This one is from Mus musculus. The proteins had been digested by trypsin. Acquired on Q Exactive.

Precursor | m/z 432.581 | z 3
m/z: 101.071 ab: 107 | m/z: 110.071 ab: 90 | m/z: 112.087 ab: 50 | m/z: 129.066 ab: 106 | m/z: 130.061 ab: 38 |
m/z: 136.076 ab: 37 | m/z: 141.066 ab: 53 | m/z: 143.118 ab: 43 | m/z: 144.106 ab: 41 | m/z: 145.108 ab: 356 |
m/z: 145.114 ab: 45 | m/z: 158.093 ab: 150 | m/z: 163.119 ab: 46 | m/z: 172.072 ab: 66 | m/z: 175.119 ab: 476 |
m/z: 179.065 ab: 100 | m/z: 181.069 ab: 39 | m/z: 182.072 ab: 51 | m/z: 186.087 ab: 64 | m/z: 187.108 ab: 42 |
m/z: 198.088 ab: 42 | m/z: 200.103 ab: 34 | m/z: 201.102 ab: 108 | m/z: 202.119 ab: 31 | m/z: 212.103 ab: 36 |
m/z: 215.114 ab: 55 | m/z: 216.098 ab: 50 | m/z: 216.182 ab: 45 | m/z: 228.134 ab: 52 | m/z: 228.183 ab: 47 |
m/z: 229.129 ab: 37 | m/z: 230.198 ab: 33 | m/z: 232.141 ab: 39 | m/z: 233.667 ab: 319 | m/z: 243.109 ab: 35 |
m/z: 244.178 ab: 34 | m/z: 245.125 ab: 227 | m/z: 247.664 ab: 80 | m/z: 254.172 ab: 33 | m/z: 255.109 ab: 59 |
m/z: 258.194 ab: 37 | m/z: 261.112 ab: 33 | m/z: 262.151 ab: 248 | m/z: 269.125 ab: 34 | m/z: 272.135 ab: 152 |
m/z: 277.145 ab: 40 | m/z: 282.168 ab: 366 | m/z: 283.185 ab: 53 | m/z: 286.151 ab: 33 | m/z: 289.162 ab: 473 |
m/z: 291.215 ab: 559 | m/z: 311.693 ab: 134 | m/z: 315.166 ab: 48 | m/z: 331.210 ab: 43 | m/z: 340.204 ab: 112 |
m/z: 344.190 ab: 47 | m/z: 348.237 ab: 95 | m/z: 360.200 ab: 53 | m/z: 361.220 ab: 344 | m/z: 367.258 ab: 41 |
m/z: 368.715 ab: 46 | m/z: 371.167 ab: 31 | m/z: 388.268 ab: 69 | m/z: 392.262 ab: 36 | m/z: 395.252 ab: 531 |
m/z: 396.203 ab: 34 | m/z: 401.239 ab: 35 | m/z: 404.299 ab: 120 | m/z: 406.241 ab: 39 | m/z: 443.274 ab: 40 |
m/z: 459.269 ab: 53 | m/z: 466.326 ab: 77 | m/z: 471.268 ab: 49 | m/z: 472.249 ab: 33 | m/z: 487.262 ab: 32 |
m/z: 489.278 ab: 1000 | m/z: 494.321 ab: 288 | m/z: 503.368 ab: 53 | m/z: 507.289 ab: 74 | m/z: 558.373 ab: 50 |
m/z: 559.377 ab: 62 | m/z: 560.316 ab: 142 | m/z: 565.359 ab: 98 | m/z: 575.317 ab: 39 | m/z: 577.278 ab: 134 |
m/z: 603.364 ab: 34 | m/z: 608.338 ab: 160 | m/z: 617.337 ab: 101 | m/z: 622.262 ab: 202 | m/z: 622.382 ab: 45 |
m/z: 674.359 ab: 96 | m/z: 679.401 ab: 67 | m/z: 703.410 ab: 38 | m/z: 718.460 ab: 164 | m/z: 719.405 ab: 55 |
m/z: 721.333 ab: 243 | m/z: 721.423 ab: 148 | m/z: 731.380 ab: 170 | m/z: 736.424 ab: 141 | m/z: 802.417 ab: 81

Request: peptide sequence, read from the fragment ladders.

The precursor is at m/z 432.581, its charge is 3+, and its neutral mass is 1294.721 Da.

Stepping through the y ions from the C-terminus, beginning from water plus a proton (19.018):
y1 175.119: +156.101 = R
y2 262.151: +87.032 = S
y3 361.220: +99.069 = V
y(n) 489.278: +128.058 = tentatively Q, or A + G, order unknown
y(n) 560.316: +71.038 = A
y(n) 617.337: +57.021 = G
y(n) 674.359: +57.022 = G
y(n) 731.380: +57.021 = G
y(n) 802.417: +71.037 = A
How far from the last y ion to MH+? 493.31 = a gap (residues unknown)

The b series is read from the N-terminus and starts from a proton (1.007):
b1 282.168: +281.161 = H with the terminal +144.10
b2 395.252: +113.084 = L/I
b3 494.321: +99.069 = V
b4 565.359: +71.038 = A
b5 622.382: +57.023 = G
b6 679.401: +57.019 = G
b7 736.424: +57.023 = G

Putting the steps together: [iTRAQ4plex]-HLVAGGGA[128.058]VSR. This is not a full sequence. Read L as L or I.

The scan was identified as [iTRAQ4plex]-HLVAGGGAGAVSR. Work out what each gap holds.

GA weighs 128.059, for the gap of 128.058.
Its calculated mass is 1294.723 Da, and the precursor gives 1294.721.

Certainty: 99%
Fragment matches: AG-CO internal (101.071), imm H (110.071), imm R-NH3 (112.087), AG internal (129.066), whole tag (145.108), y1-NH3 (158.093), GGG internal (172.072), y1 (175.119), AGG internal (186.087), VS internal (187.108), AGA internal (200.103), VAG internal (228.134), AGGG internal (243.109), y2-NH3 (245.125), b3++ (247.664), a1 (254.172), y2 (262.151), b1 (282.168), b4++ (283.185), b5++ (311.693), GAVS internal (315.166), b6++ (340.204), y3-NH3 (344.190), y3 (361.220), a2 (367.258), b7++ (368.715), b2 (395.252), a3 (466.326), y5-H2O (471.268), y5-NH3 (472.249), y5 (489.278), b3 (494.321), y6 (560.316), b4 (565.359), y7 (617.337), b5 (622.382), y8 (674.359), b6 (679.401), y9 (731.380), b7 (736.424), y10 (802.417)